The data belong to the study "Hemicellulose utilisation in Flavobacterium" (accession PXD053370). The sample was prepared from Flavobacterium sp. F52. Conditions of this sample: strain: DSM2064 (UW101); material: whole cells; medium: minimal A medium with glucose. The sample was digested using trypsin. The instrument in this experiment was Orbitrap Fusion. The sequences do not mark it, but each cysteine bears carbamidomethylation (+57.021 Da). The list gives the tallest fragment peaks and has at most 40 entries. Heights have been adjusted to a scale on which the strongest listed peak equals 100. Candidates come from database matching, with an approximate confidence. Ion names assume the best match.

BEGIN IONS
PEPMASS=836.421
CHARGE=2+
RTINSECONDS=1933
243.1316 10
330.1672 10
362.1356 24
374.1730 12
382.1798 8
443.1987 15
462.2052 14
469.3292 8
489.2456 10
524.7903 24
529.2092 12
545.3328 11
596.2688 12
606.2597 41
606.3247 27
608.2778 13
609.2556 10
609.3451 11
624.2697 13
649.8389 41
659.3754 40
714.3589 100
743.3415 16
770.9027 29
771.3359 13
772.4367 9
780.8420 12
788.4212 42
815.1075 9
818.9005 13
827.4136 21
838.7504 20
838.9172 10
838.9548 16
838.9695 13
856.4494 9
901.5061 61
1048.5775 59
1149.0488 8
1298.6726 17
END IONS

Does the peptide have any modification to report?
No modification to report.

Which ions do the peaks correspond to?
mz,ion
545.3328,y4
659.3754,y5
788.4212,y6
901.5061,y7
1048.5775,y8
524.7903,y8 2+
606.3247,y9 2+
1298.6726,y10
649.8389,y10 2+
714.3589,y11 2+
770.9027,y12 2+
374.1730,b3
624.2697,b5
771.3359,b6
443.1987,b4-H2O
606.2597,b5-H2O
596.2688,a5
743.3415,a6
827.4136,precursor-H2O 2+
243.1316,int IE
330.1672,int IES

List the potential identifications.
MIESYFIENKIER (99%)